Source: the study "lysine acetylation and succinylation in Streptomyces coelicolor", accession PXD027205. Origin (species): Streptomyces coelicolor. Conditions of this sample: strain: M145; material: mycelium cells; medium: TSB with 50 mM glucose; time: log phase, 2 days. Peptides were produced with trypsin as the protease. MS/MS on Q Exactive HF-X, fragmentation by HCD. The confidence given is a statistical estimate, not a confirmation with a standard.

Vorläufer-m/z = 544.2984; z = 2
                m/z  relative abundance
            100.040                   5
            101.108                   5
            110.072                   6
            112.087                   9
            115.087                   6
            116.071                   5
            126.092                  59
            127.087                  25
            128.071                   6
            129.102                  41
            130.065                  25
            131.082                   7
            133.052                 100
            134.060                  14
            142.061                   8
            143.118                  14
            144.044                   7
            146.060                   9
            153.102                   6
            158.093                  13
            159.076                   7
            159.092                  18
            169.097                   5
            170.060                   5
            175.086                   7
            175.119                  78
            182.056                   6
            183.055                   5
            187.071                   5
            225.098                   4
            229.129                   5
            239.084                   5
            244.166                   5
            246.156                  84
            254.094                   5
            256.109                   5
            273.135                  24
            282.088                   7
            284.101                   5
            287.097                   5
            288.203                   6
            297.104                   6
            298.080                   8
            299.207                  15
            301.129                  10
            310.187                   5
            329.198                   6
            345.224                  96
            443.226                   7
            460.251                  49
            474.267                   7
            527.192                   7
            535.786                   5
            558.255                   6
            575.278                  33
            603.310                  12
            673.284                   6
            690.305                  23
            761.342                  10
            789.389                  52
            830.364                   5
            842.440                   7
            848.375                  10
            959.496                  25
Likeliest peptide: KK(ac)WELDAR
Est. probability: 0.99
Modified residues: acetylation on K2 | Calculated monoisotopic mass: 1086.5822 Da | Share of listed intensity explained: 38% | Backbone bonds with an ion: 6 of 7 | From protein: Sulfurtransferase (cysA, Q8CJU5) | Residues: 114-121 | Protein's organism: Streptomyces coelicolor | Stretches of unproven order: L5-D6
Peaks accounted for:
y2 246.156
y1 175.119
imm K(ac)-NH3 126.092
y6 789.389
y7 959.496
imm W 159.092
b2 299.207
imm K(ac) 143.118
y1-NH3 158.093
y5 603.310
imm R-NH3 112.087
y4 474.267
b6 842.440
a1 101.108
y2-NH3 229.129
parent-NH3++ 535.786